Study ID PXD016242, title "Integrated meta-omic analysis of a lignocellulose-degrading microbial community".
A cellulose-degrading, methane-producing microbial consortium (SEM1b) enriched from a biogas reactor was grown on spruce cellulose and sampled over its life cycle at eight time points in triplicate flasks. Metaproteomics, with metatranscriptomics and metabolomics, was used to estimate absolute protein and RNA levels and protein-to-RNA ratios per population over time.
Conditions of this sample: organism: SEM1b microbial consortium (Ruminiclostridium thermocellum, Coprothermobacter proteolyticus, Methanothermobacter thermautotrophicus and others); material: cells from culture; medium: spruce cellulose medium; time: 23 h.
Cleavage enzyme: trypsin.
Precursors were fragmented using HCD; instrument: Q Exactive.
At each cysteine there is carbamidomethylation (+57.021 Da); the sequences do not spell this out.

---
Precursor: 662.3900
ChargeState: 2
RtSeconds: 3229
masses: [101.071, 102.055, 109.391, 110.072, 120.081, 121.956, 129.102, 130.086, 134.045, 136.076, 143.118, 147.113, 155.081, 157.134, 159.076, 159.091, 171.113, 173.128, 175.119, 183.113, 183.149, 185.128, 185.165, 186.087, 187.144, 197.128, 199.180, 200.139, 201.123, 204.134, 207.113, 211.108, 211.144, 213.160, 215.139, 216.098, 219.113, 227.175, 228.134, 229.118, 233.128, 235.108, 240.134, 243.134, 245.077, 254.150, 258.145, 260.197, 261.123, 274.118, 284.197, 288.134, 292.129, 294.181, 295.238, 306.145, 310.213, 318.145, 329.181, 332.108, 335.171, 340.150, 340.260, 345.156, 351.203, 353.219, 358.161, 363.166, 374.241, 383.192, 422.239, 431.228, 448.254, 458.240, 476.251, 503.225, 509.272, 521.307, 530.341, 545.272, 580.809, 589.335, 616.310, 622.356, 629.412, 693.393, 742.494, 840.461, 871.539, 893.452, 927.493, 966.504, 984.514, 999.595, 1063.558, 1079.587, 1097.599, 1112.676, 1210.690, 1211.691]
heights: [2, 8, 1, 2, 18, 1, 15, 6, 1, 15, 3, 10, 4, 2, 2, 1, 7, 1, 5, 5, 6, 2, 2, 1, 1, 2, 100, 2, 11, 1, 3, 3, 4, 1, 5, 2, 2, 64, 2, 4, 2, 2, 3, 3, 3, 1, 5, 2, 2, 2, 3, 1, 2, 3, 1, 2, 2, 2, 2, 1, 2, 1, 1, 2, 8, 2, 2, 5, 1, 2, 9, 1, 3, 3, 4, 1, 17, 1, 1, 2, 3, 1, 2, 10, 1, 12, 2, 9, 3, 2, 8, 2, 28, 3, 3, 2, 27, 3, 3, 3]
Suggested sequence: ILLGSFALSAGFK
Est. probability: 99%
PTMs: none
Elemental formula: C64H102N14O16
Calculated mass: 1322.7598 Da
Matched intensity: 75%
Cleavages seen: 12 of 12
Taxon: Coprothermobacter proteolyticus
Neutral mass: 1322.765 Da
Residues whose order the peaks leave open: none
Ions assigned: 120.081 [imm F] | 129.102 [y1-H2O] | 130.086 [y1-NH3] | 143.118 [int. LG-CO] | 147.113 [y1] | 157.134 [int. AL-CO] | 159.076 [int. SA] | 171.113 [int. LG] | 173.128 [int. LS-CO] | 183.113 [int. LS-H2O] | 185.128 [int. AL] | 199.180 [a2] | 201.123 [int. LS] | 207.113 [int. SF-CO] | 216.098 [int. SAG] | 219.113 [int. FA] | 227.175 [b2] | 235.108 [int. SF] | 240.134 [int. LGS-H2O] | 258.145 [int. LGS] | 274.118 [int. GSF-H2O] | 284.197 [int. LLG] | 288.134 [int. SFA-H2O] | 292.129 [int. GSF] | 294.181 [y2] | 306.145 [int. SFA] | 329.181 [int. LSAG] | 340.260 [b3] | 351.203 [y3] | 363.166 [int. GSFA] | 422.239 [y4] | 509.272 [y5] | 622.356 [y6] | 693.393 [y7] | 840.461 [y8] | 927.493 [y9] | 966.504 [y10-H2O] | 984.514 [y10] | 1079.587 [y11-H2O] | 1097.599 [y11] | 1210.690 [y12] | 1211.691 [y12 iso1]